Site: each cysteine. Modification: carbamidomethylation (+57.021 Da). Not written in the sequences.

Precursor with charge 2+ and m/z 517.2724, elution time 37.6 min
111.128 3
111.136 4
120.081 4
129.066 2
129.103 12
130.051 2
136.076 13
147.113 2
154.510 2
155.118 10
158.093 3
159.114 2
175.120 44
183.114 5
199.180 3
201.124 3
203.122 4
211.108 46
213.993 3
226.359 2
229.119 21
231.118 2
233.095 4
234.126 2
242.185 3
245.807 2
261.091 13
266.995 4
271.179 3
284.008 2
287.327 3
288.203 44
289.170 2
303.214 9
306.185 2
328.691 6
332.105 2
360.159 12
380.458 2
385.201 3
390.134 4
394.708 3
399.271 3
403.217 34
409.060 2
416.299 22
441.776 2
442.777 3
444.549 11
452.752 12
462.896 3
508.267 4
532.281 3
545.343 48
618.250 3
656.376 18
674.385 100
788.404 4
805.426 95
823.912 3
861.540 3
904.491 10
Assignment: [+42.0106]-SVMEELKR
Confidence in the match: 0.99
Alternatives: n/a
Mods: acetylation on the N-terminus
Mass error: +2.8 ppm
Bond coverage: 7 of 7
Order not fixed by the main ion series: none
Identified fragments: {"130.05": "b1", "158.09": "y1-NH3", "175.12": "y1", "201.12": "a2", "203.12": "internal VM-CO", "211.11": "b2-H2O", "229.12": "b2", "231.12": "internal VM", "233.10": "internal ME-CO", "242.19": "internal LK", "261.09": "internal ME", "303.21": "y2", "328.69": "y5-H2O++", "360.16": "b3", "390.13": "internal MEE", "394.71": "y6-NH3++", "399.27": "y3-NH3", "403.22": "y6++", "416.30": "y3", "452.75": "y7++", "508.27": "parent-H2O++", "545.34": "y4", "618.25": "b5", "656.38": "y5-H2O", "674.39": "y5", "788.40": "y6-NH3", "805.43": "y6", "904.49": "y7"}

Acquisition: Organism of origin: Homo sapiens. The sample was digested using trypsin. How were the ions fragmented? By HCD.